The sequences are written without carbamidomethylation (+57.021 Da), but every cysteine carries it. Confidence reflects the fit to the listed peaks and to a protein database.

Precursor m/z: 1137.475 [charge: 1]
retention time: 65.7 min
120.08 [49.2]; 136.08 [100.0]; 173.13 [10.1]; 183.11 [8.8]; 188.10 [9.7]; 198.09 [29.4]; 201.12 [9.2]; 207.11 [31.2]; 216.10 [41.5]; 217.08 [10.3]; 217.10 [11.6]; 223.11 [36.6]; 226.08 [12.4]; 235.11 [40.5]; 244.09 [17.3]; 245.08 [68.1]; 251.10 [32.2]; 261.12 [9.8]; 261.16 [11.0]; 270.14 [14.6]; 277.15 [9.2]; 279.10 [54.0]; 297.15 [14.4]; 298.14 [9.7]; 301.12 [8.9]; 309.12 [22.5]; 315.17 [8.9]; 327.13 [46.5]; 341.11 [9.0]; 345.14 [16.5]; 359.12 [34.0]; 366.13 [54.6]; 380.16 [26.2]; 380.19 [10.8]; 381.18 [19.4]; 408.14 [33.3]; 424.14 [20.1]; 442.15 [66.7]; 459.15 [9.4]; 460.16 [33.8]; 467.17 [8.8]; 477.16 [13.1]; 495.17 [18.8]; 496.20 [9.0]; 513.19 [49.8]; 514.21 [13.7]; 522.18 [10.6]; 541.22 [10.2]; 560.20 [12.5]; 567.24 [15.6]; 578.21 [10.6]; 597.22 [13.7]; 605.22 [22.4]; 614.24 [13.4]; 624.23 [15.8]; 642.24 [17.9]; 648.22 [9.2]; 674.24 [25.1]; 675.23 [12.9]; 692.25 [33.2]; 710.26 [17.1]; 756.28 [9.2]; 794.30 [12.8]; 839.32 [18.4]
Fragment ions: 136.08 imm. Y; 366.13 internal SYD; 513.19 b4; 120.08 imm. F; 327.13 internal ENT-H2O; 235.11 b2; 359.12 internal DEN; 460.16 internal DENT; 408.14 internal YDE; 207.11 a2; 495.17 internal SYDE; 839.32 b7-H2O; 642.24 b5; 345.14 internal ENT; 624.23 b5-H2O; 297.15 internal NTV-H2O; 614.24 a5; 522.18 internal YDEN; 756.28 b6; 341.11 internal DEN-H2O; 315.17 internal NTV
Interpretation: FSYDENTVY
Confidence in the match: very high, 99%
Intensity explained: 43%
Bond coverage: 4 of 8
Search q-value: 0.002
Source protein: WD repeat-containing protein 91 (WDR91, A4D1P6)
Neutral mass: 1136.468 Da

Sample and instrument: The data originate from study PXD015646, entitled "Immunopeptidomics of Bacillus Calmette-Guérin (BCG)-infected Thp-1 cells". PMA-differentiated THP-1 cells infected with BCG-GFP; lysis, immunoprecipitation with W6/32 (HLA class I), acid elution, RP-HPLC cleanup into two pooled fractions (odd/even); nanoLC-MS/MS on Orbitrap Fusion Lumos, HCD, searched with no enzyme specificity. Conditions of this sample: organism: Homo sapiens infected with Mycobacterium bovis BCG; strain: THP-1; material: macrophage-like cells (PMA-differentiated); treatment: infection with BCG-GFP; extract: HLA class I-bound peptides (W6/32 immunoprecipitation); fraction: pooled odd HPLC fractions. Sample preparation did not include digestion with a protease. The mass spectrometer used for acquisition was Orbitrap Fusion Lumos.